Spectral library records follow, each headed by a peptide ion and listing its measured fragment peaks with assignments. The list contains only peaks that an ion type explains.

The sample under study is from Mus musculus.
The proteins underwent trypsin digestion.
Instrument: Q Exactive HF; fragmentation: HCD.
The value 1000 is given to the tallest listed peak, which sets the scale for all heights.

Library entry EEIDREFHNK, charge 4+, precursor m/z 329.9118
[
102.055 312 a1;
110.072 451 Imm-H;
120.081 280 Imm-F;
129.102 1000 y1-H2O;
130.086 596 y1-NH3;
147.113 825 y1;
261.159 125 y2;
273.146 129 y4²⁺;
315.822 288 y7³⁺;
353.521 132 y8³⁺;
398.214 124 y3;
401.181 50 internal DRE;
464.718 113 y7-NH3²⁺;
473.231 233 y7²⁺
]
Reliability: almost certain, 99%

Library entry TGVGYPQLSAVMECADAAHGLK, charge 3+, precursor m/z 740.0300
[
101.071 228 Imm-Q;
102.055 374 Imm-E;
104.053 374 Imm-M;
110.072 696 Imm-H;
129.102 703 y1-H2O;
130.086 363 y1-NH3;
136.076 919 Imm-Y;
147.113 764 y1;
159.077 470 b2;
201.124 375 internal LS;
226.119 952 internal PQ;
258.146 383 b3;
297.156 118 b4-H2O;
315.166 375 b4;
339.203 560 internal PQL;
377.183 943 internal GVGY;
450.236 355 a5;
454.277 283 y4;
478.232 265 b5;
497.274 240 internal PQLSA;
596.344 500 y6;
711.382 224 y7;
782.414 318 y8;
799.398 122 b8-NH3;
870.924 799 y17²⁺;
871.425 1000 y17²⁺ 13C;
885.428 766 y9;
1014.465 592 y10;
1145.507 878 y11;
1244.576 364 y12;
1315.613 299 y13;
1402.649 509 y14;
1515.717 256 y15
]
Reliability: almost certain, 99%